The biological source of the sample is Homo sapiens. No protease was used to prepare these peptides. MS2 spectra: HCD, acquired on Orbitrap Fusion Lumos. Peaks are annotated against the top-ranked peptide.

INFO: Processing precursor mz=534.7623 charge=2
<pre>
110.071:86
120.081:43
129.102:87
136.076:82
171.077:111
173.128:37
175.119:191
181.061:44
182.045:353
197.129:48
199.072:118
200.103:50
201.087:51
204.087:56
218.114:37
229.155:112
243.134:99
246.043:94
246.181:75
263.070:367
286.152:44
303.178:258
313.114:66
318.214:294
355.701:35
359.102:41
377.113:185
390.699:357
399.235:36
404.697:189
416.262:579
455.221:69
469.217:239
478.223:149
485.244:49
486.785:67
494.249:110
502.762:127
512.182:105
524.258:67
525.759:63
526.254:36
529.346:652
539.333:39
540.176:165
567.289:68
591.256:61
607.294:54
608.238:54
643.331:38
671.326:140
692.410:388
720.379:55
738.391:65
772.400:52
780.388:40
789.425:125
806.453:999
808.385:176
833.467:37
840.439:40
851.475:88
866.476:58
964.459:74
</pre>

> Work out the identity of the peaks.
| m/z | ion |
|---|---|
| 175.119 | y1 |
| 303.178 | y2 |
| 416.262 | y3 |
| 529.346 | y4 |
| 692.410 | y5 |
| 806.453 | y6 |
| 263.070 | b2 |
| 377.113 | b3 |
| 540.176 | b4 |
| 286.152 | y2-NH3 |
| 399.235 | y3-NH3 |
| 789.425 | y6-NH3 |
| 199.072 | b2-CH4SO |
| 313.114 | b3-CH4SO |
| 359.102 | b3-H2O |
| 512.182 | a4 |
| 502.762 | parent-CH4SO^2+ |
| 525.759 | parent-H2O^2+ |
| 136.076 | Y immonium |

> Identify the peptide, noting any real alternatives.
DM(ox)NYIIQR
Assignment confidence: almost certain

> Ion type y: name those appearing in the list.
y1, y2, y3, y4, y5 and y6.

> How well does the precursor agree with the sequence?
Calculation gives m/z 534.7608, hence an error of +2.9 ppm.